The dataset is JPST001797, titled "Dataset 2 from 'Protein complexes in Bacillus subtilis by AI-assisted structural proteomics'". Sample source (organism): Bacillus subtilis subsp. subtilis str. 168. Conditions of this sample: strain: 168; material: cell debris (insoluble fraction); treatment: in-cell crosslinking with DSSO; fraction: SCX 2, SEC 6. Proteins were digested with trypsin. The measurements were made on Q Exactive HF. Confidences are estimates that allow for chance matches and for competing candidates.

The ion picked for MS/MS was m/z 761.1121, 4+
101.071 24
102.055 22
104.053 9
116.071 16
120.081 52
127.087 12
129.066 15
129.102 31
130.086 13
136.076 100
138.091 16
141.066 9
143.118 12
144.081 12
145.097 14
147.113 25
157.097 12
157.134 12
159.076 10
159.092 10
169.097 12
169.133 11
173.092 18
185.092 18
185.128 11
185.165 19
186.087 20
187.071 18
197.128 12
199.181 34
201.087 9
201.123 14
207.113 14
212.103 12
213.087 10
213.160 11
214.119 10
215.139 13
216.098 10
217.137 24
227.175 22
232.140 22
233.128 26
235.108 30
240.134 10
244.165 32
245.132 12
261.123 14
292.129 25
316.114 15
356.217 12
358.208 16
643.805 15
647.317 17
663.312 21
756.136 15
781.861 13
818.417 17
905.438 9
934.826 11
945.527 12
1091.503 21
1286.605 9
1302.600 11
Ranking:
- MLATAIHMMQGTPYIYQGEELGM(ox)TNPK [90%]
Modified residues: oxidation on M23
Calculated mass: 3040.4167 Da
Bonds covered: 8 of 26
From protein: Trehalose-6-phosphate hydrolase (treA, P39795)
Residues: 350-376
Measured neutral mass: 3040.419 Da
Order not shown by the fragments: M1-L2, A3-T12, P13-Q17, G18-E19, E20-L21, G22-T24
Assignments:
mz,ion
147.113,y1
244.165,y2
358.208,y3
663.312,y6
905.438,y8
1091.503,y10
245.132,b2
1286.605,b12
643.805,b12++
129.102,y1-H2O
130.086,y1-NH3
217.137,a2
316.114,int(GEE)
101.071,immonium Q
102.055,immonium E
104.053,immonium M
136.076,immonium Y